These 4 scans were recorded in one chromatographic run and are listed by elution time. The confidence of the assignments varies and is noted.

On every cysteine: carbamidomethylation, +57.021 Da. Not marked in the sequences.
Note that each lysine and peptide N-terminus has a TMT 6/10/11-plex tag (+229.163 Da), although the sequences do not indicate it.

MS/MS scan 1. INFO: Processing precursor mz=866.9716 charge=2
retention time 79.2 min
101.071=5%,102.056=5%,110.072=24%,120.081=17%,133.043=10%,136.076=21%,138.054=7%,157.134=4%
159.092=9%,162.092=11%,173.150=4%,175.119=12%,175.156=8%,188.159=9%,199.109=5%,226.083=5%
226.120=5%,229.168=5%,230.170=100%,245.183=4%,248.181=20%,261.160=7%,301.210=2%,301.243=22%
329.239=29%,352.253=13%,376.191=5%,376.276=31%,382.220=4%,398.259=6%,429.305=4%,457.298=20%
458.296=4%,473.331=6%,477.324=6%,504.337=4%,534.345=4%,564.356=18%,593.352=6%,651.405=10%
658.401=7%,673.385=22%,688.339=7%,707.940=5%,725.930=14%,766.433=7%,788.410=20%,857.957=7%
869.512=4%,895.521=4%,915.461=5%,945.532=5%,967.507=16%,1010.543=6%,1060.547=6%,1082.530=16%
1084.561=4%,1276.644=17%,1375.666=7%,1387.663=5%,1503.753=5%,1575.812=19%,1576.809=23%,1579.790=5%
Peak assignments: 101.071 immonium Q, 120.081 immonium F, 136.076 immonium Y, 230.170 whole tag, 301.243 a1+, 329.239 b1+, 376.276 y1+, 429.305 a2+, 457.298 b2+, 504.337 y2+, 651.405 y3+, 788.410 y4+, 857.957 precursor-H2O++, 945.532 b6+, 1082.530 b7+, 1276.644 y8+, 1387.663 y9-NH3+
Peptide call: VQPYLDDFQK and a sodium ion in place of a proton (+21.982 Da), position not fixed by the fragments
Estimated confidence: 90%

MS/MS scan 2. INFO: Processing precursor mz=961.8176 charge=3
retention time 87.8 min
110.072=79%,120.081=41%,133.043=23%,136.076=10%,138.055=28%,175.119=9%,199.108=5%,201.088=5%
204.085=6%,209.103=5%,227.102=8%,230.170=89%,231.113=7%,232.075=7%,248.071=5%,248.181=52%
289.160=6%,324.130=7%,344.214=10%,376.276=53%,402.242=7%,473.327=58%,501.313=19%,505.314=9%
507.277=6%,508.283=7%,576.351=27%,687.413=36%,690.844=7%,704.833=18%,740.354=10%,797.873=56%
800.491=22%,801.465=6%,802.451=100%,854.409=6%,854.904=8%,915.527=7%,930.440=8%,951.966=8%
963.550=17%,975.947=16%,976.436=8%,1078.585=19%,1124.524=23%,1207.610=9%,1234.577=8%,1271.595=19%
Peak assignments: 110.072 immonium H, 120.081 immonium F, 133.043 immonium C(cam), 199.108 internal-PE-CO, 209.103 internal-HA, 227.102 internal-PE, 230.170 whole tag, 324.130 internal-HAD, 376.276 y1+, 505.314 y2+, 576.351 y3+, 704.833 b10++, 740.354 b11++, 797.873 b12++, 802.451 y5+, 854.409 b13++, 854.904 b13++ isotope, 915.527 y6+, 975.947 b15-H2O++, 1124.524 b8+, 1271.595 b9+
Peptide call: EFS[Dehydrated]AETFTFHADLCTLPEAEK
Estimated confidence: 30%
Not ruled out: EFSAET[Dehydrated]FTFHADLCTLPEAEK, 20%; EFSAETFT[Dehydrated]FHADLCTLPEAEK, 20%; E[Dehydrated]FSAETFTFHADLCTLPEAEK, 10%

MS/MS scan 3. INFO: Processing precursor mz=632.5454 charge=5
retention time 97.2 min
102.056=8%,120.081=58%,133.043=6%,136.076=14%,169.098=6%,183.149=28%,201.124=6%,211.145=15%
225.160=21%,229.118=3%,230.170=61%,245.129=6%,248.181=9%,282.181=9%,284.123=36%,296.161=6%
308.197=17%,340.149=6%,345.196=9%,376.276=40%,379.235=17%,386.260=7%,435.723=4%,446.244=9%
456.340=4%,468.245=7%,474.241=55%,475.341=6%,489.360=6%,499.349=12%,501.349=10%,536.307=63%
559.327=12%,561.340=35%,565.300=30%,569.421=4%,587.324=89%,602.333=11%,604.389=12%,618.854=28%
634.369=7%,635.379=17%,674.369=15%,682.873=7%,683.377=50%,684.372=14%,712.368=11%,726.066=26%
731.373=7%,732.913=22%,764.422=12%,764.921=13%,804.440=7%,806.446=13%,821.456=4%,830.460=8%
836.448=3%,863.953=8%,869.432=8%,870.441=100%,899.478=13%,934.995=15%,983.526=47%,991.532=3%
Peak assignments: 102.056 immonium E, 120.081 immonium F, 133.043 immonium C(cam), 169.098 internal-PA, 183.149 internal-LP-CO, 201.124 internal-DL-CO, 211.145 internal-LP, 229.118 internal-DL, 230.170 whole tag, 282.181 internal-LPA, 284.123 internal-PAD, 308.197 internal-LPP, 345.196 b1+, 376.276 y1+, 379.235 internal-PPLA, 446.244 a2+, 468.245 internal-PLAAD, 474.241 b2+, 536.307 y2+, 559.327 a3+, 561.340 y5++, 565.300 internal-PPLAAD, 587.324 b3+, 602.333 internal-EDK, 618.854 y6++, 635.379 y3+, 674.369 y7-H2O++, 683.377 y7++, 684.372 b4+, 726.066 y15+++, 732.913 y8++, 764.422 y4+, 806.446 y9++, 863.953 y10++, 870.441 b6+, 899.478 y11++, 934.995 y12++, 983.526 b7+, 991.532 y13++
Peptide call: DELPADLPPLAADFVEDKEVCK
Estimated confidence: 75%

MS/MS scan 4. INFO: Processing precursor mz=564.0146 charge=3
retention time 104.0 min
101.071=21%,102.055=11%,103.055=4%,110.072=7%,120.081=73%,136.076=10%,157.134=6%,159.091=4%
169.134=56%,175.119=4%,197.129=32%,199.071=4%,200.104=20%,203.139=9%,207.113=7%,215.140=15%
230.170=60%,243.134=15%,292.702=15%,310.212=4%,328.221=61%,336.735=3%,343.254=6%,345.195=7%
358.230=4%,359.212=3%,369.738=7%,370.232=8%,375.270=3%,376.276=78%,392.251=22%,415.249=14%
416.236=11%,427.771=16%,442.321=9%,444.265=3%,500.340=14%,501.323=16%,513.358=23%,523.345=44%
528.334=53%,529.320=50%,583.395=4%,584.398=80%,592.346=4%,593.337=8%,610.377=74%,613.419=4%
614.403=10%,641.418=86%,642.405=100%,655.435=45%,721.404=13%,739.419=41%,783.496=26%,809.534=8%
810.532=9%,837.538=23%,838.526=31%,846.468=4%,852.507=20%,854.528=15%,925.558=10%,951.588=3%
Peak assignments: 102.055 immonium E, 120.081 immonium F, 230.170 whole tag, 310.212 internal-LPV, 359.212 b1+, 376.276 y1+, 416.236 b2+, 501.323 a3+, 523.345 y2+, 529.320 b3+, 610.377 y3+, 642.405 b4+, 721.404 y4-H2O+, 739.419 y4+, 810.532 a6+, 838.526 b6+, 852.507 y5+
Peptide call: Q[Deamidated]GLLPVLESFK
Estimated confidence: 50%
Not ruled out: QGLLPVLESFK picked at isotope +1, 45%

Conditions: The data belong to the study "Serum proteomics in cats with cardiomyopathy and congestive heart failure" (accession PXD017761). Source organism: Felis catus. The study looks for serum protein biomarkers of feline primary cardiomyopathy with congestive heart failure. Serum from cats with cardiomyopathy and congestive heart failure, cats with asymptomatic cardiomyopathy and healthy cats was compared by TMT-based quantitative proteomics. Each run is a TMT sixplex pool of five samples plus a pooled internal standard. Sample conditions: material: serum. The peptides come from proteins digested with trypsin. The experiment used Q Exactive as its mass spectrometer.